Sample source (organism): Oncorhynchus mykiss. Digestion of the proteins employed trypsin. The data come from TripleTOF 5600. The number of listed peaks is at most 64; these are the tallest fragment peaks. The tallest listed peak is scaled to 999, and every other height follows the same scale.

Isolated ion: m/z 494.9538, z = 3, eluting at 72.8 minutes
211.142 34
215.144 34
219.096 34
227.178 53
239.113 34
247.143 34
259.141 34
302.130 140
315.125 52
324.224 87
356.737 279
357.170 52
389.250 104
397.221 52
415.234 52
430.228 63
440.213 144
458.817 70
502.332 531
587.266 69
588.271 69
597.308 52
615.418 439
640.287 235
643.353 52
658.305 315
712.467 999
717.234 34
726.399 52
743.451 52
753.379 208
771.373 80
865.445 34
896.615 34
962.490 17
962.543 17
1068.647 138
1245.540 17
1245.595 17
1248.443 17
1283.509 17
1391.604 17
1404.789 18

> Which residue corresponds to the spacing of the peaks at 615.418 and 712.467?
The gap is 97.049, which matches proline (P), residue mass 97.053.

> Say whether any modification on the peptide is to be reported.
Nope.

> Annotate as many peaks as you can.
y3 at 389.250, y4 at 502.332, y5 at 615.418, y6 at 712.467, y6++ at 356.737, y10 at 1068.647, b3 at 302.130, b6 at 587.266, b7 at 658.305, b8 at 771.373, y2-NH3 at 259.141, b7-H2O at 640.287, b8-H2O at 753.379, int(LP) at 211.142

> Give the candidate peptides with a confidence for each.
AETLGDALPLIITR
Conf.: 99%
Alternatives: -

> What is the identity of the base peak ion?
m/z 712.467: y6, the last 6 residues (PLIITR), charge 1+.

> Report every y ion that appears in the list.
y3, y4, y5, y6 and y10.